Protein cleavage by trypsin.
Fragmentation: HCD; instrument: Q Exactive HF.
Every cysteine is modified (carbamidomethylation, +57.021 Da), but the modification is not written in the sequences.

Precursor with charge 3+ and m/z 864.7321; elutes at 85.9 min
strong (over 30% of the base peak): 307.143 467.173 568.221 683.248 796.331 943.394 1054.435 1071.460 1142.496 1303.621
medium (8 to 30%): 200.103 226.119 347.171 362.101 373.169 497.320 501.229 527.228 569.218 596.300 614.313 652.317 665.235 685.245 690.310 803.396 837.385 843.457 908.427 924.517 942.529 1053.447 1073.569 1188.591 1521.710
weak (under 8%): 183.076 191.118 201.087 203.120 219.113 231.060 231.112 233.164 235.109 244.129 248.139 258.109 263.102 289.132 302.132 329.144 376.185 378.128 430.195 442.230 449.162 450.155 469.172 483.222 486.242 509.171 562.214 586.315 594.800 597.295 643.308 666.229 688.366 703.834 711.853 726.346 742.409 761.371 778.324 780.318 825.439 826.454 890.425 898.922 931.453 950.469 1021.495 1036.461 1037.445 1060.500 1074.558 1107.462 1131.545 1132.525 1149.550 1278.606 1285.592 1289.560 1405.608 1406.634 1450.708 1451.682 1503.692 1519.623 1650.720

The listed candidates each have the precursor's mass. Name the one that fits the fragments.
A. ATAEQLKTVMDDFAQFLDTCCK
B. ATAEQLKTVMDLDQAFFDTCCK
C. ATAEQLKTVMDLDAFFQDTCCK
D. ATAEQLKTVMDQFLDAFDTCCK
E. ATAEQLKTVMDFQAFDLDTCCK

A
The b and y ion matches total 24 for A, 15 for B, 15 for C, 15 for D and 17 for E.

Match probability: 99%
Fragment annotation: {"183.076": "internal AE-H2O", "191.118": "internal FA-CO", "200.103": "internal AQ", "201.087": "internal AE", "219.113": "internal FA", "226.119": "b3-H2O", "231.060": "internal DD", "235.109": "internal DF-CO", "244.129": "b3", "258.109": "internal EQ", "263.102": "internal DF", "289.132": "y2-H2O", "302.132": "internal TAE", "307.143": "y2", "329.144": "internal AEQ", "347.171": "internal FAQ", "362.101": "internal MDD", "373.169": "b4", "376.185": "internal FLD", "378.128": "internal DDF", "430.195": "internal TAEQ", "442.230": "internal AEQL", "449.162": "y3-H2O", "467.173": "y3", "483.222": "b5-H2O", "501.229": "b5", "509.171": "internal MDDF", "527.228": "y8-H2O++", "568.221": "y4", "594.800": "b11++", "596.300": "b6-H2O", "614.313": "b6", "643.308": "b12-H2O++", "652.317": "b12++", "665.235": "y5-H2O", "683.248": "y5", "742.409": "b7", "761.371": "b14++", "778.324": "y6-H2O", "796.331": "y6", "825.439": "b8-H2O", "843.457": "b8", "898.922": "b16++", "924.517": "b9-H2O", "942.529": "b9", "943.394": "y7", "1053.447": "y8-H2O", "1054.435": "y8-NH3", "1071.460": "y8", "1073.569": "b10", "1142.496": "y9", "1188.591": "b11", "1289.560": "y10", "1303.621": "b12", "1519.623": "y12"}